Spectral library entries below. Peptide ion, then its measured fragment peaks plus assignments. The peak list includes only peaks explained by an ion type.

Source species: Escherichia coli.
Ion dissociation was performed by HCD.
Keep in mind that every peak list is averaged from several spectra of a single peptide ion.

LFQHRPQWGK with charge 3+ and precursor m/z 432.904
<peaks>
101.072/225 immonium Q
110.073/434 immonium H
120.082/999 immonium F
129.104/573 y1-H2O
130.087/266 y1-NH3
147.114/255 y1
159.092/98 immonium W
186.126/120 y2-H2O
204.136/377 y2
233.167/526 a2
276.135/141 int. FQ
386.220/123 y6^2
390.218/119 y3
454.749/591 y7^2
510.268/729 y8-NH3^2
518.778/314 y8^2
592.313/625 y9^2
615.331/189 y5
771.435/100 y6
908.492/212 y7
</peaks>
Posterior probability: 99%